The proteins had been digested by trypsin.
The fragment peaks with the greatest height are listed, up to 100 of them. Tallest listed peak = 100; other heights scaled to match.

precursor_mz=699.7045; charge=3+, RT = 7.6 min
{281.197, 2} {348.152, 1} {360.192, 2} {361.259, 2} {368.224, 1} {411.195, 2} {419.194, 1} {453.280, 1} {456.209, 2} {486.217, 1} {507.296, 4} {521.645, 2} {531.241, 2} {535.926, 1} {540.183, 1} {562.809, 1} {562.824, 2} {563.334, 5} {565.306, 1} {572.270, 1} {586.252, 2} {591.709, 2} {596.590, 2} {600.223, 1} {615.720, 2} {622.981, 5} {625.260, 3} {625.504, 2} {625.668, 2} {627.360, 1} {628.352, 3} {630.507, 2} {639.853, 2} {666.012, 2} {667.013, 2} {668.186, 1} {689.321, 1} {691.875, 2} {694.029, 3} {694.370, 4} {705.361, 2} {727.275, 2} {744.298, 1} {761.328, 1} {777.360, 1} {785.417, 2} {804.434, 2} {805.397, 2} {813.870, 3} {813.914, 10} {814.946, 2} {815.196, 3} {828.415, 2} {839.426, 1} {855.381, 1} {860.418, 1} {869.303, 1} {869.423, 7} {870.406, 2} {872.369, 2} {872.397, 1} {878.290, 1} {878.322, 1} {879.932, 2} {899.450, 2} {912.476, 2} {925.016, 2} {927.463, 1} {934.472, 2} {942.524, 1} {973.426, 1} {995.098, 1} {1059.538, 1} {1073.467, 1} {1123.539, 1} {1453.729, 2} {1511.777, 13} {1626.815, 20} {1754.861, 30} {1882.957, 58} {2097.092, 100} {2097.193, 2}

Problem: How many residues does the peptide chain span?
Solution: Residue count: 17.

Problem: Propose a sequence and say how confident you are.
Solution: {"TLKQDEEEIPIRNEQVR": 0.98}

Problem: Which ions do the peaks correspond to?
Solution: 453.280 (b4-H2O) | 562.824 (y9(2+)) | 627.360 (y10(2+)) | 691.875 (y11(2+)) | 694.029 (p-NH3(3+)) | 694.370 (p-NH3(3+) iso1) | 805.397 (y13-NH3(2+)) | 813.914 (y13(2+)) | 839.426 (b14-H2O(2+)) | 869.423 (y14-NH3(2+)) | 912.476 (b15(2+)) | 1511.777 (y12) | 1626.815 (y13) | 1754.861 (y14) | 1882.957 (y15) | 2097.092 (p)

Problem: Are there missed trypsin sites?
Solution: 2 missed, following K3 and R12.

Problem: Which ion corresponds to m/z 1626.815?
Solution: m/z 1626.815 is y13: the last 13 residues (DEEEIPIRNEQVR), charge 1+.

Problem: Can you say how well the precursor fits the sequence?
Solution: Theoretical m/z = 699.7027, thus error = +2.6 ppm.

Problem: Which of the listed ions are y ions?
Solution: y9, y10, y11, y12, y13, y14 and y15.